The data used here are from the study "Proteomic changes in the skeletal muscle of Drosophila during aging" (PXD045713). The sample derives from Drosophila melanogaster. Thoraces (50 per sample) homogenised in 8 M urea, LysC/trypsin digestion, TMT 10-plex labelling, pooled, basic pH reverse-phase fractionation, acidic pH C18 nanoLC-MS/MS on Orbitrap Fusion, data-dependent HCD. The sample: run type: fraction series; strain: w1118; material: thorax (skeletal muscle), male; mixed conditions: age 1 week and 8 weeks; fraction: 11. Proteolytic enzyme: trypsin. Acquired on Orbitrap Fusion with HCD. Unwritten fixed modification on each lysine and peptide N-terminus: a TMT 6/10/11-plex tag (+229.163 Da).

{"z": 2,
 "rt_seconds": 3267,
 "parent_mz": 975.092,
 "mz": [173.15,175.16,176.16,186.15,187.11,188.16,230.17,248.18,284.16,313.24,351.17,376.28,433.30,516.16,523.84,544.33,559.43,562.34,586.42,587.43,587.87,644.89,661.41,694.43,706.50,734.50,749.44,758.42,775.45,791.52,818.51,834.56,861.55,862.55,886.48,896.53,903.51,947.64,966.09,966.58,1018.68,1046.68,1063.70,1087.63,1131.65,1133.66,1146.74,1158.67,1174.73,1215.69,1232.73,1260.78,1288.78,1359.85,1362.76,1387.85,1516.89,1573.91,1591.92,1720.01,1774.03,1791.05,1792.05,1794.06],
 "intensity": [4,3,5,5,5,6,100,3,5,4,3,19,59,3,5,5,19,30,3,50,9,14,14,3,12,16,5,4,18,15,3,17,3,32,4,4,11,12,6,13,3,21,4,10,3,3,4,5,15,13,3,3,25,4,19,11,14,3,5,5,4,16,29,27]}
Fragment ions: 376.28 -> y(1) +K; 433.30 -> y(2) +G; 562.34 -> y(3) +E; 661.41 -> y(4) +V; 775.45 -> y(5) +N; 903.51 -> y(6) +Q; 1087.63 -> y(8) +LA; 1158.67 -> y(9) +A; 1215.69 -> y(10) +G; 1362.76 -> y(11) +F; 587.43 -> b(1) +K; 734.50 -> b(2) +F; 791.52 -> b(3) +G; 862.55 -> b(4) +A; 1046.68 -> b(6) +LA; 523.84 -> b(6)++; 1174.73 -> b(7) +Q; 587.87 -> b(7)++; 1288.78 -> b(8) +N; 644.89 -> b(8)++; 1387.85 -> b(9) +V; 694.43 -> b(9)++; 1516.89 -> b(10) +E; 1573.91 -> b(11) +G; 544.33 -> y(3)-H2O; 758.42 -> y(5)-NH3; 886.48 -> y(6)-NH3; 559.43 -> a(1); 706.50 -> a(2); 834.56 -> a(4); 1018.68 -> a(6); 1146.74 -> a(7); 1260.78 -> a(8); 1359.85 -> a(9); 966.09 -> p-H2O++; 966.58 -> p-NH3++; 230.17 -> cleaved tag
Suggested sequence: KFGALAQNVEGK
Probability: 0.99
Could also be: none
Formula: C80[13C]12H152N19[15N]3O23
Monoisotopic mass: 1948.1714 Da
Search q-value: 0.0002
From protein: Amidophosphoribosyltransferase (Prat2, Q967S0)
Observed mass: 1948.169 Da